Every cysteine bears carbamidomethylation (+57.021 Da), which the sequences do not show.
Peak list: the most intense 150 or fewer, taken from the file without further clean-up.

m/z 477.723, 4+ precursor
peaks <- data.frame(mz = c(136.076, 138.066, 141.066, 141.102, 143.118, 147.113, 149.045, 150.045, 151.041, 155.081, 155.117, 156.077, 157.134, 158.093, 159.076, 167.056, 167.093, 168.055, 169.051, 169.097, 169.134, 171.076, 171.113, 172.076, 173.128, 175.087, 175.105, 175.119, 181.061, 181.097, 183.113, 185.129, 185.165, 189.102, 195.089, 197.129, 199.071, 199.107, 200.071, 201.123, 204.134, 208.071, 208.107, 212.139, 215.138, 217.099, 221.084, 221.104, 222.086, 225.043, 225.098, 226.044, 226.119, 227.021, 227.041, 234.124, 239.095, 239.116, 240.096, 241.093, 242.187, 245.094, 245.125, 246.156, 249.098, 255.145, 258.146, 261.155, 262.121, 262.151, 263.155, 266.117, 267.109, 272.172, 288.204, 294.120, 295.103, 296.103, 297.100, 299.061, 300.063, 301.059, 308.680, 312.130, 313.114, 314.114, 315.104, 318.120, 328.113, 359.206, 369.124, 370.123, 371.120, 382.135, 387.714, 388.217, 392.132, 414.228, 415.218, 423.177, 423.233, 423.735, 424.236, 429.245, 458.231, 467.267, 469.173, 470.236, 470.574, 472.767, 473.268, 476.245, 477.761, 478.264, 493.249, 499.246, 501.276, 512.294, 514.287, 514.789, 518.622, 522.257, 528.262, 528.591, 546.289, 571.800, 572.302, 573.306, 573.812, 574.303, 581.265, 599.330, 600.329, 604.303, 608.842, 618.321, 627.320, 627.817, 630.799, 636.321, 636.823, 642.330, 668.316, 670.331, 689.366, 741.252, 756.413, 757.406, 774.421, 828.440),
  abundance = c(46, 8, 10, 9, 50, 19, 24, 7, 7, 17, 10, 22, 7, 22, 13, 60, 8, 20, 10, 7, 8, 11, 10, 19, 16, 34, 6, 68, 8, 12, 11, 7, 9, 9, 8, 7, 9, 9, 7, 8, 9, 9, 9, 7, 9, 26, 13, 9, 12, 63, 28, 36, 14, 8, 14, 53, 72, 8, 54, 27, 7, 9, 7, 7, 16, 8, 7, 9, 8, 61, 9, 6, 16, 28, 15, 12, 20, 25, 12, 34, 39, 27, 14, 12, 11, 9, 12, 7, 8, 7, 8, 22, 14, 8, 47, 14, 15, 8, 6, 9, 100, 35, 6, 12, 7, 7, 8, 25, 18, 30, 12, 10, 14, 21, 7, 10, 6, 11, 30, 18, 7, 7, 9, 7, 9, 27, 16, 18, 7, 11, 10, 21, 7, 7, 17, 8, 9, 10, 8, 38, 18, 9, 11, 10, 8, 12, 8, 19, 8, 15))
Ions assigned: 175.119 = y1, 272.172 = y2, 308.680 = y5++, 359.206 = y6++, 774.421 = y7, 387.714 = y7++, 423.233 = y8++, 472.767 = y9++, 546.289 = y10++, 668.316 = y12++, 262.121 = b2, 158.093 = y1-NH3, 255.145 = y2-NH3, 512.294 = y4-NH3, 599.330 = y5-NH3, 756.413 = y7-H2O, 828.440 = y8-NH3, 414.228 = y8-H2O++, 514.287 = y10-CH4SO++, 636.321 = y12-CH4SO++, 245.094 = b2-NH3, 234.124 = a2, 294.120 = internal-SSH-H2O, 312.130 = internal-SSH, 382.135 = internal-HED, 388.217 = y7++ 13C, 423.735 = y8++ 13C, 424.236 = y8++ 13C2, 473.268 = y9++ 13C, 514.789 = y10-CH4SO++ 13C, 600.329 = y5-NH3 13C, 636.823 = y12-CH4SO++ 13C
Possible sequences: {"NFSSHEDM[Oxidation]VAGTSTRPR": "almost certain, 99%"}
PTMs: oxidation on M8
Calculated monoisotopic mass: 1906.8592 Da
Intensity explained: 28%

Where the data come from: The digestion used trypsin. Peptide fragmentation: HCD.